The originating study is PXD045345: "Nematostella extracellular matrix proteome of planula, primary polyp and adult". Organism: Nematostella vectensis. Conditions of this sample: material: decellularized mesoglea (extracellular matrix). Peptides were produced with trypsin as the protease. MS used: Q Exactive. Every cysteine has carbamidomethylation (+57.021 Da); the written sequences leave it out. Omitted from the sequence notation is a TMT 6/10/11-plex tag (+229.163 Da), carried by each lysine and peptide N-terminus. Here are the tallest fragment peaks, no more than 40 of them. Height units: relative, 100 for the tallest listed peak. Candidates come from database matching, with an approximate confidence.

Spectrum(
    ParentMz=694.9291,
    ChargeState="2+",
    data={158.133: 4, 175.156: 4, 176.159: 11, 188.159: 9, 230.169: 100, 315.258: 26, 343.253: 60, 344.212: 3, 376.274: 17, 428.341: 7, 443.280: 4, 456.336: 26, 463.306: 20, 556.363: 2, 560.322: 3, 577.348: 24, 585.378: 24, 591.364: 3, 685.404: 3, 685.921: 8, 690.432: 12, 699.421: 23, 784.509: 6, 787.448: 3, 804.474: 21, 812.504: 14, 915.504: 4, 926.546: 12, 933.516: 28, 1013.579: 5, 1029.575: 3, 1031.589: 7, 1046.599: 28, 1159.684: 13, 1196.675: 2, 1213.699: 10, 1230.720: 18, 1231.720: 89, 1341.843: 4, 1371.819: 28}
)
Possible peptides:
1) NVLELSQK 0.65
2) NVLELQSK 0.20
3) LELNTGRK 0.05
Observed mass: 1387.844 Da
Annotation (top candidate): y(1) = 376.274, y(3) = 591.364, b(1) = 344.212, b(2) = 443.280, b(3) = 556.363, b(4) = 685.404, b(7) = 1013.579, precursor-H2O++ = 685.921, whole tag = 230.169